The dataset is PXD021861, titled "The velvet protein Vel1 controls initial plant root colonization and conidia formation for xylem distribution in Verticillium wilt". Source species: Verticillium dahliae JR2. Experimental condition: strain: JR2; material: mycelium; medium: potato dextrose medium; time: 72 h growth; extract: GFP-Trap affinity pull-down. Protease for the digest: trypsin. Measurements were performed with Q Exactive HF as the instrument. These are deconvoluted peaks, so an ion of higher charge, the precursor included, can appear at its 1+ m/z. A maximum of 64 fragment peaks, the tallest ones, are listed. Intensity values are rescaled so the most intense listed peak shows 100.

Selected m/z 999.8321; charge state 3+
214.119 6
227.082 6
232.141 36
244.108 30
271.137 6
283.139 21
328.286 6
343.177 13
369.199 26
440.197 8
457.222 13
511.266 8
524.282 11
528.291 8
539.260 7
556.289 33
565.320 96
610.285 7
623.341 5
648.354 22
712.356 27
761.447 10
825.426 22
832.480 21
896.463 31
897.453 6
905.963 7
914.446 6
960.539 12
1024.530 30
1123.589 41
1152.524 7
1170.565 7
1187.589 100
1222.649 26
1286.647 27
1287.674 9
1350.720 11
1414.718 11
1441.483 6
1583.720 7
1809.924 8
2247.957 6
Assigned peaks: 214.119 -> internal VN | 232.141 -> y2 | 244.108 -> b2 | 283.139 -> internal PAN | 343.177 -> b3 | 369.199 -> y3 | 440.197 -> b4-NH3 | 457.222 -> b4 | 524.282 -> internal PANLQ | 528.291 -> a5 | 539.260 -> b5-NH3 | 556.289 -> b5 | 565.320 -> y5 | 648.354 -> y6-CH4SO | 712.356 -> y6 | 825.426 -> y7 | 832.480 -> y8-CH4SO | 896.463 -> y8 | 960.539 -> y9-CH4SO | 1024.530 -> y9 | 1170.565 -> y10-NH3 | 1187.589 -> y10 | 1286.647 -> y11 | 1350.720 -> y12-CH4SO | 1414.718 -> y12 | 1809.924 -> y16
ID: WGVNVQC(cam)LSGSPANLQVYQAIM(ox)PVHGR
Match confidence: 0.99
Modified residues: carbamidomethylation on C7 and oxidation on M22
Molecular formula: C131H205N39O38S2
Theoretical neutral mass: 2996.4749 Da
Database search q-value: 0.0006
Protein match: Serine hydroxymethyltransferase (BJF96_g4155, A0A2J8F664)
Taxon: Verticillium dahliae